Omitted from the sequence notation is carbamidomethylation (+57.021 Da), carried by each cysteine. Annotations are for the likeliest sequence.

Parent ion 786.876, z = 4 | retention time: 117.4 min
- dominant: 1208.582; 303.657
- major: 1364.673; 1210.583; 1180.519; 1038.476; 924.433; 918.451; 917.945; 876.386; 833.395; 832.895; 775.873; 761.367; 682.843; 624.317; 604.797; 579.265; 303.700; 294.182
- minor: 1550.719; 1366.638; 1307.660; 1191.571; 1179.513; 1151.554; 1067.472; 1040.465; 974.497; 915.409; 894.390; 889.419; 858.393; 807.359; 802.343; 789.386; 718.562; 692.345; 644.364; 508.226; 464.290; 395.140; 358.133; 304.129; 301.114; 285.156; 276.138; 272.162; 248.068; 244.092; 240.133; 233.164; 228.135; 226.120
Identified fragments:
m/z 1208.582: y10
m/z 1038.476: y8
m/z 833.395: y15 2+ iso1
m/z 918.451: y17 2+ iso1
m/z 761.367: y6
m/z 1364.673: y12
m/z 624.317: y5
m/z 917.945: y17 2+
m/z 832.895: y15 2+
m/z 294.182: y2
m/z 682.843: y12 2+
m/z 579.265: b5
m/z 924.433: y7
m/z 775.873: y14 2+
m/z 604.797: y10 2+
m/z 876.386: b8-H2O
m/z 894.390: b8
m/z 974.497: y18 2+
m/z 692.345: b6
m/z 1179.513: b11-H2O
m/z 301.114: internal-NGE
m/z 1151.554: y9
m/z 272.162: b3
m/z 395.140: internal-SCF
m/z 807.359: b7
m/z 1191.571: y10-NH3
m/z 1307.660: y11
m/z 1550.719: y14
m/z 464.290: y4
m/z 358.133: internal-NGEG
m/z 244.092: internal-GEG
m/z 248.068: internal-SC
m/z 228.135: internal-IN
m/z 285.156: internal-GIN
Shortlist:
1. LASCFIDSMATLGINGEGVGLNYHCGLFK | 0.99
Modifications: only the fixed ones; Monoisotopic mass: 3143.4878 Da; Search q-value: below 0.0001; Source protein: Alpha-1,4 glucan phosphorylase (glgP, A0AAX1K2T9); Organism: Streptococcus mutans; Observed mass: 3143.475 Da; Residues whose order the peaks leave open: L1-S3, C4-F5, M9-T11, G13-I14, G16-E17, G26-L27, F28-K29

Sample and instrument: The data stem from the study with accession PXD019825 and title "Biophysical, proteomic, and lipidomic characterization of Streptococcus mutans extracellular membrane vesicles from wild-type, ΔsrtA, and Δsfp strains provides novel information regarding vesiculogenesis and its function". Taxon: Streptococcus mutans serotype C. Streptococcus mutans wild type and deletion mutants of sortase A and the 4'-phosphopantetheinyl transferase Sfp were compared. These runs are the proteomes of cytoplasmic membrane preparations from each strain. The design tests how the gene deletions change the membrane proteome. Protease for the digest: trypsin. For these measurements the instrument was Q Exactive HF.